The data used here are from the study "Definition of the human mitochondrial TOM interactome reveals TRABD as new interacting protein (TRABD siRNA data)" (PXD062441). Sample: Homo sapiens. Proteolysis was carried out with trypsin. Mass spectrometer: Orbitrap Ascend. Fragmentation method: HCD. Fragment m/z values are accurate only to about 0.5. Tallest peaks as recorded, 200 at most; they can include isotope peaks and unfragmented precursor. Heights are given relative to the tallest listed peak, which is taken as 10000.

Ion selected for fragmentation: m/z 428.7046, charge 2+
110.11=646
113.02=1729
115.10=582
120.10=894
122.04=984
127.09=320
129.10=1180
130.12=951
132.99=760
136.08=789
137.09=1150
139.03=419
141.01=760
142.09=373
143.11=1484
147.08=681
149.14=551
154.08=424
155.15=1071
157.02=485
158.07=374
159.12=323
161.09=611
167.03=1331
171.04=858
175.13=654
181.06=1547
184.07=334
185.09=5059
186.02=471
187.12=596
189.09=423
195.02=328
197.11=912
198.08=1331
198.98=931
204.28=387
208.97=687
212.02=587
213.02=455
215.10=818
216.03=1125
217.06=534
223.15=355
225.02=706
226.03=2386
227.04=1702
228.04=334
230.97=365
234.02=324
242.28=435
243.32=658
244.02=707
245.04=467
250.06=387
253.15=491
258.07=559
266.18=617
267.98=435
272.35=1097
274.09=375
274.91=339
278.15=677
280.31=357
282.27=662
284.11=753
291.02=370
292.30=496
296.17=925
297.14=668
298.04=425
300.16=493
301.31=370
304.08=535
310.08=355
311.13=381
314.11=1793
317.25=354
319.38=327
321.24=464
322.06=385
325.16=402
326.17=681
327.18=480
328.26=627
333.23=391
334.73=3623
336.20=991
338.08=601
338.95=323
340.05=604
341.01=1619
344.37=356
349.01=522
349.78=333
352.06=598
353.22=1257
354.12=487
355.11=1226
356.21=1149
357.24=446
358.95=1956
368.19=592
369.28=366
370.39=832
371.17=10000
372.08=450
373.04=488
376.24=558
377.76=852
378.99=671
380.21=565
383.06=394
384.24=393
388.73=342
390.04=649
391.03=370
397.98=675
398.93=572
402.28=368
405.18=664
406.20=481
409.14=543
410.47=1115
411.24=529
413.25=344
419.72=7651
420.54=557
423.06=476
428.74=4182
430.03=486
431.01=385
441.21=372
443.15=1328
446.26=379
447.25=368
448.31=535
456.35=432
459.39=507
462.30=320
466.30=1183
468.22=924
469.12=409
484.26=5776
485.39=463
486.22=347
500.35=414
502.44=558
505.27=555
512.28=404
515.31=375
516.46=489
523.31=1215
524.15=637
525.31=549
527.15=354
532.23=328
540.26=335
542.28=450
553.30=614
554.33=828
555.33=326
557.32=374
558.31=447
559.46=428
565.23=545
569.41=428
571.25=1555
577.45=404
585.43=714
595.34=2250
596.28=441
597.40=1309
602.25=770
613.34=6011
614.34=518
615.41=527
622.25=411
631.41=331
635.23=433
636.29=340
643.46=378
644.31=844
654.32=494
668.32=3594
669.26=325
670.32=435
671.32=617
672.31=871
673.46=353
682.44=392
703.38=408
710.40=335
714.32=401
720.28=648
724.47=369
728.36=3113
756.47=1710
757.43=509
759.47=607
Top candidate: QDELGER[Label:13C(6)15N(4)]
Estimated confidence: very high
Modified residues: a heavy SILAC label on R7 | Molecular formula: C27[13C]6H55N7[15N]4O15 | Precursor error: -1.8 ppm | Explained intensity: 31% | Bonds covered: 6 of 6 | Source protein: Splicing factor 3B subunit 3 (SF3B3, Q15393) | Location: 651-657 | Organism: Homo sapiens | Precursor neutral mass: 855.395 Da | Residues whose order the peaks leave open: none
Annotation:
371.17	y3
419.72	parent-H2O++
613.34	y5
484.26	y4
185.09	y1
728.36	y6
226.03	b2-H2O
595.34	y5-H2O
314.11	y2
355.11	b3-H2O
466.30	y4-H2O
216.03	a2
296.17	y2-H2O
468.22	b4-H2O
672.31	b6
644.31	a6
614.34	y5 isotope
485.39	y4 isotope
372.08	y3 isotope
673.46	b6 isotope